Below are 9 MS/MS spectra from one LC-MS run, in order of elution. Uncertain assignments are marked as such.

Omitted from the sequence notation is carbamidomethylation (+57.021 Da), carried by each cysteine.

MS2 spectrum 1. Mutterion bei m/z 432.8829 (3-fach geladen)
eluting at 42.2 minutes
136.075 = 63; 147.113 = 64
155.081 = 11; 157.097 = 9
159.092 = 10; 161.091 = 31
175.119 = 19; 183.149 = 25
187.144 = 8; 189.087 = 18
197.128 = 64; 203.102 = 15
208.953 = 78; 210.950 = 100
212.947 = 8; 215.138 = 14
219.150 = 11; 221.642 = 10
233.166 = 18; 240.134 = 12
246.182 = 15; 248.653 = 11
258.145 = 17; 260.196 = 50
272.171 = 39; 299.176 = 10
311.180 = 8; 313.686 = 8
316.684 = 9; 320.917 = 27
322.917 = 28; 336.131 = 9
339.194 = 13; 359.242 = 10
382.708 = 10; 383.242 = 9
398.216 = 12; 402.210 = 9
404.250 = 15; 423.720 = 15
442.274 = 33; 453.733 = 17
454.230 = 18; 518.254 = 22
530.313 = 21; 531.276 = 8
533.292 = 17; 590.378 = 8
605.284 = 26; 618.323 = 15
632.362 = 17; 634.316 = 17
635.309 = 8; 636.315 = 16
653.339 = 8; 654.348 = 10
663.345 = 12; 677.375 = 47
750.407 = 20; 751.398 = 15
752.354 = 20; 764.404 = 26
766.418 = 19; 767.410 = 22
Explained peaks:
m/z 147.113: y1
m/z 136.075: imm Y
m/z 518.254: y8-H2O²⁺
m/z 454.230: y7-H2O²⁺+i
m/z 533.292: y4
m/z 258.145: y2-H2O
m/z 453.733: y7-H2O²⁺
m/z 632.362: y5
m/z 404.250: y3
m/z 215.138: a2
m/z 398.216: y6²⁺
m/z 316.684: y5²⁺
Ranked matches:
1. ELEEYVEKEK at M+1, firm
Monoisotopic mass: 1294.6293 Da
Bond coverage: 5 of 9
Observed mass: 1295.627 Da (M+1 peak)
Residues the ladder does not order: E1-E4, K8-E9

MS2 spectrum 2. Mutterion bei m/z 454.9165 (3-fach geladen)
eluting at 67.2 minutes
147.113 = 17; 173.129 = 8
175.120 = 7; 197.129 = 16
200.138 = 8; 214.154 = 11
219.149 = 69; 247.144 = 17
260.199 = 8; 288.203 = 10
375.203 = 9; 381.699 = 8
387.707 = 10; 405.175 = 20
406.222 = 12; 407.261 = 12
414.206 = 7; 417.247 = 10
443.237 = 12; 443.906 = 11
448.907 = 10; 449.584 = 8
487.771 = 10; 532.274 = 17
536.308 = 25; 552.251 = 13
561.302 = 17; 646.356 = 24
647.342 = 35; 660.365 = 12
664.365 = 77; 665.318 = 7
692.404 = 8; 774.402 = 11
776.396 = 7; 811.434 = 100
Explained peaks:
m/z 561.302: y9²⁺
m/z 532.274: y4
m/z 660.365: y5
m/z 774.402: y6
m/z 214.154: a2
m/z 448.907: prec-H2O³⁺
m/z 387.707: y6²⁺
m/z 288.203: y2
m/z 417.247: y3
m/z 487.771: y8²⁺
m/z 175.120: y1
Ranked matches:
1. QLFSLNKDELR, firm
Monoisotopic mass: 1361.7303 Da
Precursor mass error: -1.9 ppm
Bond coverage: 8 of 10
Observed mass: 1361.728 Da
Termini: one end was not made by the enzyme
Residues the ladder does not order: Q1-L2, S4-L5

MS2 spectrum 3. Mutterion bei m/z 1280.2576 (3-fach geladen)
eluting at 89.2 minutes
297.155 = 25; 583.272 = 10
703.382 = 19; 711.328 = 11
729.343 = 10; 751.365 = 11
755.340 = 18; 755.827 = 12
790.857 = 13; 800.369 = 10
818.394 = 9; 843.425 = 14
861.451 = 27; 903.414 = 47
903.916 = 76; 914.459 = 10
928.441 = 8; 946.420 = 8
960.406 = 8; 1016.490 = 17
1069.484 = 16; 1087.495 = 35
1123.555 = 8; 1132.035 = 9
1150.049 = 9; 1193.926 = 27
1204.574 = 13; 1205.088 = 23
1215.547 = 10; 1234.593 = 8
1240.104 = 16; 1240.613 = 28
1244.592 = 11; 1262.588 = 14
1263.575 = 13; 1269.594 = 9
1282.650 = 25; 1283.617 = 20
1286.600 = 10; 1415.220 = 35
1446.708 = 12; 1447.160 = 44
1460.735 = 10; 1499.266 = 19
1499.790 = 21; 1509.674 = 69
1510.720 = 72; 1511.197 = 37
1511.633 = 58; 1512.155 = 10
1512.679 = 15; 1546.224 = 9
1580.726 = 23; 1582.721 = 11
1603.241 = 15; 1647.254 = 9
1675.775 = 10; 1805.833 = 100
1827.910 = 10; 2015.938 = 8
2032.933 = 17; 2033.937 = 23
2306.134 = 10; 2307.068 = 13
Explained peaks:
m/z 1805.833: y17
m/z 903.916: y17²⁺+i
m/z 1509.674: y14
m/z 903.414: y17²⁺
m/z 1447.160: y27²⁺
m/z 1511.197: y29²⁺
m/z 861.451: y9
m/z 297.155: PQA internal
m/z 2033.937: b21
m/z 1580.726: y15
m/z 703.382: y7
m/z 755.340: y14²⁺
m/z 1512.679: b16-H2O
m/z 1603.241: y31²⁺
m/z 790.857: y15²⁺
m/z 800.369: b9-H2O
m/z 729.343: b8-H2O
m/z 1269.594: b26-H2O²⁺
m/z 818.394: b9
m/z 1123.555: y11
m/z 928.441: b11-H2O
m/z 2015.938: b21-H2O
Ranked matches:
1. ADTTTGSIAGAPEDDKSQ(deam)STVPQAPECFDSAGPAGFVR, speculative
2. ADTTTGSIAGAPEDDKSQSTVPQAPECFDSAGPAGFVR at M+1, speculative
Observed mass: 3837.751 Da

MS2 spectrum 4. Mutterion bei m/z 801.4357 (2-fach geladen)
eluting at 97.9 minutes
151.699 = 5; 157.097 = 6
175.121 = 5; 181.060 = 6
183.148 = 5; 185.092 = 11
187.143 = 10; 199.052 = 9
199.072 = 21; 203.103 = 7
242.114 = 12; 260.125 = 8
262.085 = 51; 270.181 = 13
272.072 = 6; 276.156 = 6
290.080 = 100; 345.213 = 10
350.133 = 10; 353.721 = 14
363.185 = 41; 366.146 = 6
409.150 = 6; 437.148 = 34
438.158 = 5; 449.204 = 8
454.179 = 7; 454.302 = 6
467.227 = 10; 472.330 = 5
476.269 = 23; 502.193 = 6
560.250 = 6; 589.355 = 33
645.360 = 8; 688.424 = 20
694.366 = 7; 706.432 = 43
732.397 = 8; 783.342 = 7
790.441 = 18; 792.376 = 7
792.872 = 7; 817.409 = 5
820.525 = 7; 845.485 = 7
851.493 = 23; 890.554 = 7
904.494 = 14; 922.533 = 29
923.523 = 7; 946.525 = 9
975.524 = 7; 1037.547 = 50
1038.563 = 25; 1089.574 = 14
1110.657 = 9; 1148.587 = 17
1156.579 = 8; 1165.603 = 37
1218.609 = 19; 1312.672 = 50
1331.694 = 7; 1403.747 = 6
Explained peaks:
m/z 1218.609: y10
m/z 790.441: y6
m/z 1089.574: y9
m/z 904.494: y7
m/z 270.181: b3
m/z 467.227: y3
m/z 975.524: y8
m/z 1331.694: y11
m/z 157.097: b2
m/z 175.121: y1
Ranked matches:
1. VGLLENANPLIYER at M+1, good
Monoisotopic mass: 1599.8621 Da
Bond coverage: 9 of 13
Observed mass: 1600.857 Da (M+1 peak)
Residues the ladder does not order: V1-G2, P9-I11, Y12-E13

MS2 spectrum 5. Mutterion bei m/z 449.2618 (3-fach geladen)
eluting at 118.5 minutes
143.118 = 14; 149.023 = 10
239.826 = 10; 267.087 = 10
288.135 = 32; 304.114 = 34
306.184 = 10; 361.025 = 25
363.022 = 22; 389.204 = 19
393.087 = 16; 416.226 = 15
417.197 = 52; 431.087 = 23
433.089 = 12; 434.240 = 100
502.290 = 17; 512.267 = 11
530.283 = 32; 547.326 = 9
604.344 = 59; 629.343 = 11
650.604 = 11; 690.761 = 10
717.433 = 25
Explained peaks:
m/z 434.240: y3
m/z 604.344: y5
m/z 417.197: b4
m/z 304.114: b3
m/z 288.135: PW(kyn) internal
m/z 530.283: b5
m/z 717.433: y6
m/z 389.204: a4
m/z 502.290: a5
m/z 416.226: y3-H2O
m/z 629.343: b6
m/z 512.267: b5-H2O
m/z 547.326: y4
Ranked matches:
1. TSDLIVLGLPW(kyn)K, good
Monoisotopic mass: 1344.7653 Da
Precursor mass error: -1.3 ppm
Bond coverage: 7 of 11
Protein's organism: Cricetulus griseus
Observed mass: 1344.764 Da
Residues the ladder does not order: T1-D3, P10-K12

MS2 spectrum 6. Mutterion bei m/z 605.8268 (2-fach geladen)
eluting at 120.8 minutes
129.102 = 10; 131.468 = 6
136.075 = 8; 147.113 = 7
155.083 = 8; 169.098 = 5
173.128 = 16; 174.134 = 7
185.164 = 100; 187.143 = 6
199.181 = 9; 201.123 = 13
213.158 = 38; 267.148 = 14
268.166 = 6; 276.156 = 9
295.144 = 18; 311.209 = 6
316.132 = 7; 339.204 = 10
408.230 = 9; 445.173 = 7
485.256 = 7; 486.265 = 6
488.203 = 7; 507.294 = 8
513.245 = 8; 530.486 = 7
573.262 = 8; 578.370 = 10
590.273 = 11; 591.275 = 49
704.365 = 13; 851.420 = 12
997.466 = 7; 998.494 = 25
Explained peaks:
m/z 185.164: a2
m/z 591.275: y4
m/z 213.158: b2
m/z 998.494: y7
m/z 295.144: FF internal
m/z 267.148: FF-CO internal
m/z 704.365: y5
m/z 851.420: y6
m/z 129.102: y1-H2O
m/z 408.230: IFF internal
m/z 276.156: y2
m/z 507.294: b4
m/z 573.262: y4-H2O
m/z 445.173: PW(diox)E internal
m/z 147.113: y1
Ranked matches:
1. VIFFLPW(diox)EK, good
Monoisotopic mass: 1209.6434 Da
Precursor mass error: -3.6 ppm
Bond coverage: 6 of 8
Protein's organism: Cricetulus griseus
Observed mass: 1209.639 Da
Residues the ladder does not order: V1-I2, P6-W7

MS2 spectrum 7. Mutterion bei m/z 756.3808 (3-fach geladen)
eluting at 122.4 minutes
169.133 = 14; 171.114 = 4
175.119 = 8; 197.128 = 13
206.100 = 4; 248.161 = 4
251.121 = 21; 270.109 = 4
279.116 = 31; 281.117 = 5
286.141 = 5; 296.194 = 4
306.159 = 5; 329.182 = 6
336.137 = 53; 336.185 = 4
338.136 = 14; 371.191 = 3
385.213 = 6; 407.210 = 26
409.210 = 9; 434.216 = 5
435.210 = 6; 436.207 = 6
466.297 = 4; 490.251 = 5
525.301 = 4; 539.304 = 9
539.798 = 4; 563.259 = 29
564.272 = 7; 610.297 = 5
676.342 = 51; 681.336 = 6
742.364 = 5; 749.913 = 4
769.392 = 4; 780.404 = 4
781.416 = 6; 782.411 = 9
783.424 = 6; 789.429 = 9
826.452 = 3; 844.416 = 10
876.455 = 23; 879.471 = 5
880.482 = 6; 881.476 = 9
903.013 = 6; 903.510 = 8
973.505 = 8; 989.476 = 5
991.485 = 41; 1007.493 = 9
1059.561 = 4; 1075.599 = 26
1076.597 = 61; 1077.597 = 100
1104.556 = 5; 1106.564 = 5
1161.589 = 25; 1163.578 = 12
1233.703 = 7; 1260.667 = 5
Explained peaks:
m/z 676.342: y5
m/z 991.485: y8
m/z 563.259: y4
m/z 1161.589: y10
m/z 876.455: y7
m/z 1163.578: b11
m/z 844.416: b8
m/z 789.429: y6
m/z 1007.493: b9
m/z 409.210: b4-NH3
m/z 175.119: y1
m/z 329.182: b3
m/z 306.159: y2
m/z 1106.564: b10
m/z 989.476: b9-H2O
m/z 286.141: GID internal
m/z 1260.667: y11
m/z 1104.556: y9
m/z 434.216: y3
m/z 769.392: b7-H2O
m/z 525.301: b5
m/z 371.191: LEQ internal
Ranked matches:
1. EKAPVDFGYVGIDSILEQMR, firm
Monoisotopic mass: 2266.1304 Da
Precursor mass error: -4.3 ppm
Bond coverage: 14 of 19
Observed mass: 2266.121 Da
Termini: one end was not made by the enzyme
Residues the ladder does not order: E1-A3, P4-V5, D6-G8

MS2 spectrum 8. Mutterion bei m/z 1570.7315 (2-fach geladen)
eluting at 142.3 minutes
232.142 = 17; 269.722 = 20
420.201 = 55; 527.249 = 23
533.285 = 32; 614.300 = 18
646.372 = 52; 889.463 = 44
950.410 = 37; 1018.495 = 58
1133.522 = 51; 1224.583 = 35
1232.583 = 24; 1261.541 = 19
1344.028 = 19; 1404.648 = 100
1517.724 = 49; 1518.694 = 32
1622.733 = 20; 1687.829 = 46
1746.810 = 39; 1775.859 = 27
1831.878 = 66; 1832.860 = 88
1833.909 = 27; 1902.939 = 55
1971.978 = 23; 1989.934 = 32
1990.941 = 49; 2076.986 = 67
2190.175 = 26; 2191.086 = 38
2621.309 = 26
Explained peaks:
m/z 1404.648: y14
m/z 2076.986: y22
m/z 1831.878: y19
m/z 1018.495: y10
m/z 1902.939: y20
m/z 420.201: y4
m/z 646.372: y6
m/z 1133.522: y11
m/z 1517.724: y15
m/z 1990.941: y21+i
m/z 1687.829: y17
m/z 889.463: y9
m/z 950.410: b8
m/z 1224.583: y25²⁺
m/z 1989.934: y21
m/z 533.285: y5
m/z 1775.859: b18-NH3
m/z 1232.583: y12
m/z 527.249: b5-H2O
m/z 1622.733: b16
m/z 232.142: y2
Ranked matches:
1. NTESLFEELSSAGSGLIGDVDEGADLLGMGR at M+1, firm
Monoisotopic mass: 3138.4663 Da
Bond coverage: 17 of 30
Observed mass: 3139.448 Da (M+1 peak)
Residues the ladder does not order: N1-F6, G13-S14, G15-L16, G18-D19, G23-D25, G28-M29, G30-R31

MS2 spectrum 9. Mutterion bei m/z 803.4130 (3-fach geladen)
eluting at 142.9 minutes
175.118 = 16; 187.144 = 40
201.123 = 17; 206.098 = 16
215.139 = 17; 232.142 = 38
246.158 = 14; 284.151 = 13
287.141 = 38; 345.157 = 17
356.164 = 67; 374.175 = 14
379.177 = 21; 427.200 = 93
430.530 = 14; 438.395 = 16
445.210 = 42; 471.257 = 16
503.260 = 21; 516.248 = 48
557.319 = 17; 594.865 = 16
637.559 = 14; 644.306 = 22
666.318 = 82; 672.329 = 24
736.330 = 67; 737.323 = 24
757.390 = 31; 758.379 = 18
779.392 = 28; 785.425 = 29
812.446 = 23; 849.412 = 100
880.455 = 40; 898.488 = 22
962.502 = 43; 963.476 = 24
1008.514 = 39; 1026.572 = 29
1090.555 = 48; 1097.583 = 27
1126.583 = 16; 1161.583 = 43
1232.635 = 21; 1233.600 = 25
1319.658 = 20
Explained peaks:
m/z 666.318: y6
m/z 187.144: a2
m/z 880.455: y8
m/z 1008.514: y9
m/z 779.392: y7
m/z 812.446: b7
m/z 503.260: y5
m/z 215.139: b2
m/z 345.157: LCA internal
m/z 175.118: y1
m/z 246.158: y2
Ranked matches:
1. TLELQNLMLCALQTIYGAEAR, good
Monoisotopic mass: 2407.2240 Da
Precursor mass error: -2.8 ppm
Bond coverage: 9 of 20
Observed mass: 2407.217 Da
Termini: one end was not made by the enzyme
Residues the ladder does not order: T1-L2, E3-L7, M8-L12, G17-E19

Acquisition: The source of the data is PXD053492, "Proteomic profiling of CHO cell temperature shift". Sample origin: Cricetulus griseus. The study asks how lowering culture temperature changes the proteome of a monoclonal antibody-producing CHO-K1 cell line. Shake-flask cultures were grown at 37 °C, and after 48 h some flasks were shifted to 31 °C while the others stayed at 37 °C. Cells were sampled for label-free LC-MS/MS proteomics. The sample: strain: CHO-K1 (monoclonal antibody producing); material: cells; medium: SFM-II; treatment: 37 °C (no shift). Peptides were generated by digestion with trypsin. The peptide ions were fragmented by HCD; the mass spectrometer was Orbitrap Eclipse.